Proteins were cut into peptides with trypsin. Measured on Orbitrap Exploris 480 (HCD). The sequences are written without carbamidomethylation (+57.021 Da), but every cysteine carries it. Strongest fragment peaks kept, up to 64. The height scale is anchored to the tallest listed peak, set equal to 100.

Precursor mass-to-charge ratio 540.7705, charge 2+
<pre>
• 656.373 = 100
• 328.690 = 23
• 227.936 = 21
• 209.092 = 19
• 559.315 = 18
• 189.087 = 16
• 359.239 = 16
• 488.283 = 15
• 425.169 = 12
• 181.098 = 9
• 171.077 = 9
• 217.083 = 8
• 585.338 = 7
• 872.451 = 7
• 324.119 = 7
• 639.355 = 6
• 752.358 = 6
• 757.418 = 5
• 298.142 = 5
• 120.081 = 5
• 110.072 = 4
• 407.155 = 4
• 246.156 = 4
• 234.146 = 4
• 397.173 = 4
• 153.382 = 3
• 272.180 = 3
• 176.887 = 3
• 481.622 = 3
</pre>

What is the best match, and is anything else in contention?
  [Gln->pyro-Glu]-QPDTPAELRA, probability 0.99

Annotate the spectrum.
656.373 = y6, 328.690 = y6++, 209.092 = b2, 559.315 = y5, 189.087 = internal DT-CO, 359.239 = y3, 488.283 = y4, 425.169 = b4, 181.098 = a2, 217.083 = internal DT, 872.451 = y8, 324.119 = b3, 757.418 = y7, 298.142 = internal PAE, 407.155 = b4-H2O, 246.156 = y2, 397.173 = a4

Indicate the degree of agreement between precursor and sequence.
The error is +1.6 ppm relative to the theoretical m/z of 540.7696.

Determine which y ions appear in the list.
y2, y3, y4, y5, y6, y7 and y8.